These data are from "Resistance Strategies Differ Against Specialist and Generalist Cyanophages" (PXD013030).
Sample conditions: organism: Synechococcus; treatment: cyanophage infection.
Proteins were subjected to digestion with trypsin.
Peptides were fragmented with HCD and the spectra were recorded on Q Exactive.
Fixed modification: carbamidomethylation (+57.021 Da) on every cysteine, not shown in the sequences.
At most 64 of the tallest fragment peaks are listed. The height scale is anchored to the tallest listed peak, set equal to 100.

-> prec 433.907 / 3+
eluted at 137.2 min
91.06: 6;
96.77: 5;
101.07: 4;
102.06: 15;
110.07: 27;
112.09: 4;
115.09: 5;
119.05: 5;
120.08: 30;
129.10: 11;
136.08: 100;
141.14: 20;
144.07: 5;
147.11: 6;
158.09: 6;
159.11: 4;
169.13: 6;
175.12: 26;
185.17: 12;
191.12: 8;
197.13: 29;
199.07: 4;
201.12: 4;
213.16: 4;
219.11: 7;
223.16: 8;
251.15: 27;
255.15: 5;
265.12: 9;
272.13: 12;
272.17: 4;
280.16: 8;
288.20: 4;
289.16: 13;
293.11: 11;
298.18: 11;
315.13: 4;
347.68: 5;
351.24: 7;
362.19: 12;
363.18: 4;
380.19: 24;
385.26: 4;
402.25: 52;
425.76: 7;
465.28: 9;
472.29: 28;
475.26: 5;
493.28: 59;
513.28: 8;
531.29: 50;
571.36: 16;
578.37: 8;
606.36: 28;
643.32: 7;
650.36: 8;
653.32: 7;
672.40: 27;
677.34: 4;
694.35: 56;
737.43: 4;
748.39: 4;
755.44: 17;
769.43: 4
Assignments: 102.06 E immonium, 110.07 H immonium, 112.09 R-NH3 immonium, 136.08 Y immonium, 158.09 y1-NH3, 175.12 y1, 223.16 a2, 251.15 b2, 265.12 int(YE-CO), 272.13 y2-NH3, 289.16 y2, 293.11 int(YE), 347.68 y5++, 362.19 b3-H2O, 380.19 b3, 402.25 y3, 465.28 a4, 475.26 b4-H2O, 493.28 b4, 513.28 y4-H2O, 531.29 y4, 578.37 a5, 606.36 b5, 694.35 y5, 769.43 b6
Best candidate: HLELIYEINR (confidence 99%)
PTMs: none | Chemical formula: C59H94N16O17 | Calculated monoisotopic mass: 1298.6983 Da